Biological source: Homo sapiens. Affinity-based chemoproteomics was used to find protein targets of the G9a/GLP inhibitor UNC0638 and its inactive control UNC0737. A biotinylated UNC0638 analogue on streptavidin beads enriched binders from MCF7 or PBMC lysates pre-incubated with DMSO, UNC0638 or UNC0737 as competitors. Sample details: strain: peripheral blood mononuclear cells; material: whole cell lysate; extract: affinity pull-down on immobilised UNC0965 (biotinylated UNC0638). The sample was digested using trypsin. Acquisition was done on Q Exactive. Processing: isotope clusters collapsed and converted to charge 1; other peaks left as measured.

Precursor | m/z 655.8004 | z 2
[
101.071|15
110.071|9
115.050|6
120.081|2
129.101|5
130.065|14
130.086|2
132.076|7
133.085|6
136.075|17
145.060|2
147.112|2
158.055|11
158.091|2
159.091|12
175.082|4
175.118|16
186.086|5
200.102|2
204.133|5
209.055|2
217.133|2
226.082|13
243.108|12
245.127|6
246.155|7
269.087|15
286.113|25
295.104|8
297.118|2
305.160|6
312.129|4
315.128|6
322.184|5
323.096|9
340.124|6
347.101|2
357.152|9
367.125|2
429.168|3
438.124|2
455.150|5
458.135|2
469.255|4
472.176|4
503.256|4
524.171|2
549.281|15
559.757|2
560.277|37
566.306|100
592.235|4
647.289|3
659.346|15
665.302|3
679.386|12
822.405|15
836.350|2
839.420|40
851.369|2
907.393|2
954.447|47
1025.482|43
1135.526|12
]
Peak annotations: 175.118: y1; 322.184: y2; 469.255: y3; 566.306: y4; 679.386: y5; 839.420: y6; 954.447: y7; 1025.482: y8; 158.055: b1; 286.113: b2; 357.152: b3; 472.176: b4; 158.091: y1-17; 305.160: y2-17; 549.281: y4-17; 1135.526: y9-18; 269.087: b2-17; 340.124: b3-17; 455.150: b4-17; 647.289: prec-17^2; 200.102: int QA; 217.133: int PF-28; 245.127: int PF; 315.128: int QAD; 347.101: int ADC(+57.02); 101.071: imm. Q; 120.081: imm. F
Hits:
1) (+43.01)-NQADC(+57.02)IPFFR	very likely
Modifications: carbamylation on the N-terminus and carbamidomethylation on C5; Molecular formula: C57H83N17O17S; Monoisotopic mass: 1309.5874 Da; Precursor error: -0.8 ppm; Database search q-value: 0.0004; From protein: Myeloperoxidase (MPO, P05164); Position in protein: 305-314